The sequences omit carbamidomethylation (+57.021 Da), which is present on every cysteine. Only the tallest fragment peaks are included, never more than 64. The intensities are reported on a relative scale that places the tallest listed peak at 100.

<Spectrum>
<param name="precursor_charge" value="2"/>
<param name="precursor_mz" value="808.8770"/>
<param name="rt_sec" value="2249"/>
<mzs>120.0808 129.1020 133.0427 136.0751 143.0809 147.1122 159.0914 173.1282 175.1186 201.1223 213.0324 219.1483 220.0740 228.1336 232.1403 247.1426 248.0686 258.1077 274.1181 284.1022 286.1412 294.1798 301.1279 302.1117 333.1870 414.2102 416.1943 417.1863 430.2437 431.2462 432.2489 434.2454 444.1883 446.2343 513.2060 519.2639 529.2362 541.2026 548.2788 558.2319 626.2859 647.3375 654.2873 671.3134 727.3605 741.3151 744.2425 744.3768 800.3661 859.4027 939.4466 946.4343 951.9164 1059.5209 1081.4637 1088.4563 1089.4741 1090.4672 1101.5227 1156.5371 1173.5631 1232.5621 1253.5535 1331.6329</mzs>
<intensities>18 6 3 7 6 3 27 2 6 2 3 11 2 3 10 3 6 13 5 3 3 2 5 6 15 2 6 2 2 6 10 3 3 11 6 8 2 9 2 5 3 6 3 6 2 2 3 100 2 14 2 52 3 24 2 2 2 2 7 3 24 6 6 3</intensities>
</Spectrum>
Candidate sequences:
* AADWNLSDPQWTGR - 99%
Modified residues: none; Molecular formula: C71H101N21O23; Calculated mass: 1615.7379 Da; Intensity explained: 70%; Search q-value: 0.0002; Stretches of unproven order: P9-Q10
Peak identities:
- 143.0809: b(2)+
- 159.0914: W immonium
- 173.1282: LS-CO internal
- 175.1186: y(1)+
- 201.1223: LS internal
- 228.1336: NL internal
- 232.1403: y(2)+
- 258.1077: b(3)+
- 274.1181: DW-CO internal
- 301.1279: WN internal
- 302.1117: DW internal
- 333.1870: y(3)+
- 414.2102: WNL internal
- 416.1943: a(4)+
- 444.1883: b(4)+
- 519.2639: y(4)+
- 529.2362: DWNL internal
- 541.2026: b(5)-NH3+
- 558.2319: b(5)+
- 654.2873: b(6)-NH3+
- 671.3134: b(6)+
- 741.3151: b(7)-NH3+
- 744.3768: y(6)+
- 800.3661: prec-NH3++
- 859.4027: y(7)+
- 946.4343: y(8)+
- 1059.5209: y(9)+
- 1081.4637: b(10)-NH3+
- 1156.5371: y(10)-NH3+
- 1173.5631: y(10)+

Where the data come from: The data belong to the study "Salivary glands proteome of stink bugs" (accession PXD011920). The sample: material: salivary glands (mature females); extract: soluble protein, trypsin digest. The digest was prepared with trypsin. MS instrument: Q Exactive Plus.